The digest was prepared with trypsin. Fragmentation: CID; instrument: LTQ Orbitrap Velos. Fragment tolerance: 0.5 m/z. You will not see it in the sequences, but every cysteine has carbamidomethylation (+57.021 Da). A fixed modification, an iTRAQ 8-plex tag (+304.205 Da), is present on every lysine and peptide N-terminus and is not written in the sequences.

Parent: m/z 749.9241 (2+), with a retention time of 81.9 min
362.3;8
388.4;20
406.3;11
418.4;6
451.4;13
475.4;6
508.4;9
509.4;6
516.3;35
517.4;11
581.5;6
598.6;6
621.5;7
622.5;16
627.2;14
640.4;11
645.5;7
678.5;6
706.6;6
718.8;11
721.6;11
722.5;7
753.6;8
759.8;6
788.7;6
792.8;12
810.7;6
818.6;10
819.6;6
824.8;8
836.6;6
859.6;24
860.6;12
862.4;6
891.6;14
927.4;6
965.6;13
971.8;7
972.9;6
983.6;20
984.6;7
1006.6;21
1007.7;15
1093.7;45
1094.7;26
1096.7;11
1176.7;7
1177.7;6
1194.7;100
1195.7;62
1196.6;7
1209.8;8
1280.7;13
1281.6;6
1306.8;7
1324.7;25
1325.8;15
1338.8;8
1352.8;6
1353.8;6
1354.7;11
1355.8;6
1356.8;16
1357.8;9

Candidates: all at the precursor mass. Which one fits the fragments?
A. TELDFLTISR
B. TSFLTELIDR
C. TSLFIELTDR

Final answer: B, TSFLTELIDR. Number of matched b and y ions: 3 for A, 12 for B and 6 for C.

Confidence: 0.99
Annotation: 516.3 is y4, 645.5 is y5, 859.6 is y7, 1006.6 is y8, 1093.7 is y9, 406.3 is b1, 640.4 is b3, 753.6 is b4, 983.6 is b6, 1096.7 is b7, 1209.8 is b8, 1324.7 is b9, 475.4 is b2-H2O, 622.5 is b3-H2O, 836.6 is b5-H2O, 965.6 is b6-H2O, 1306.8 is b9-H2O, 517.4 is y4 isotope, 860.6 is y7 isotope, 984.6 is b6 isotope, 1007.7 is y8 isotope, 1094.7 is y9 isotope, 1325.8 is b9 isotope